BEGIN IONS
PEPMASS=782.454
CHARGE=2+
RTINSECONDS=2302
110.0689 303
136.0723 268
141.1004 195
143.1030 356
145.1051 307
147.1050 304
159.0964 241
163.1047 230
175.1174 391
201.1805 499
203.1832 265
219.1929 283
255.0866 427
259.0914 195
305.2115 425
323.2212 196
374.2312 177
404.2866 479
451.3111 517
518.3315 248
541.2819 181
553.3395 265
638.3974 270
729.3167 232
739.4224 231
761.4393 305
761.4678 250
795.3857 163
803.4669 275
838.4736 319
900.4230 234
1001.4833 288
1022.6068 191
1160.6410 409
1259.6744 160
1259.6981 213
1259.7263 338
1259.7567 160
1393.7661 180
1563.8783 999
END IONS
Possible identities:
#1 [iTRAQ8plex]-VGGLGDVVTSLSR | probable, 90%
Calculated mass: 1562.8935 Da
Cleavages seen: 3 of 12
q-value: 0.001
Neutral mass: 1562.893 Da
Marked peaks:
- 404.29: b1
- 1160.64: y12
- 803.47: b6
- 761.47: y7
- 518.33: b3

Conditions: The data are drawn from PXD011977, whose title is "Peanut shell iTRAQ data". The sample was taken from Arachis hypogaea. Experimental condition: run type: fraction series; material: shell; extract: high-pH reversed-phase peptide fraction; itraq channels: mixed treatment conditions. Digestion enzyme: trypsin. MS used: TripleTOF 5600.